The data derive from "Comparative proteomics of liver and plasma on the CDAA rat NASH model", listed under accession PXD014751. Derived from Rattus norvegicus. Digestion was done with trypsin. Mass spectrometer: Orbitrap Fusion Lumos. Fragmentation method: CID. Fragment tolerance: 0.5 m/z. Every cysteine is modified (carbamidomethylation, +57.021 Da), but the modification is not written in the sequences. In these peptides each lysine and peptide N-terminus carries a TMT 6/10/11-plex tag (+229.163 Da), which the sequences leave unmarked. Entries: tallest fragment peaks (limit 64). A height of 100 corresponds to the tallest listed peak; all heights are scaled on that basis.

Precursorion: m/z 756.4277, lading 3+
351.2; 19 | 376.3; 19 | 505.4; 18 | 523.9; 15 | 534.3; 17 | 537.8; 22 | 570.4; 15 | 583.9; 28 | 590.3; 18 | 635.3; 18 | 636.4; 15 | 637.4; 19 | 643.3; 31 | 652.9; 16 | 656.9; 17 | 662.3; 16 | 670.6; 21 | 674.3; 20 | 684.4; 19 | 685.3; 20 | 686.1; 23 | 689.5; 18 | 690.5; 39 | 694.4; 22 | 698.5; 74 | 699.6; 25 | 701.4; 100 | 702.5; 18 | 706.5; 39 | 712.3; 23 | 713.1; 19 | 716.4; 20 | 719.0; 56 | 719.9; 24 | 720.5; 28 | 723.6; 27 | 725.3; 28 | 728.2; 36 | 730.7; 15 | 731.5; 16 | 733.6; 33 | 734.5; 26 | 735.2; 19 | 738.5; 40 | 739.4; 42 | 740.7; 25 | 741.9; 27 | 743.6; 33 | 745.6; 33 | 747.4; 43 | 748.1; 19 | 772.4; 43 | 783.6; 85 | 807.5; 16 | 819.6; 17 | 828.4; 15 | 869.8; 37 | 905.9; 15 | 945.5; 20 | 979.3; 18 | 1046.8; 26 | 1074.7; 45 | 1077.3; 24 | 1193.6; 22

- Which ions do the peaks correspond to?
  * 637.4 = y_5
* 694.4 = y_6 +G
* 807.5 = y_7 +L
* 1074.7 = y_10 +PGL
* 537.8 = y_10++
* 662.3 = y_12++ +TF
* 570.4 = b_4
* 701.4 = b_5 +M
* 945.5 = b_7 +ED
* 1193.6 = b_9 +TF
* 674.3 = b_11++ +PG
* 702.5 = b_5 iso1

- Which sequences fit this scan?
  VAGLMEDTFPGLLGLHVLR (prob. 0.99)

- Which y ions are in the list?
  y5, y6, y7, y10 and y12.

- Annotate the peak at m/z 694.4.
  At m/z 694.4 the ion is y_6, which denotes the last 6 residues (GLHVLR), charge 1+.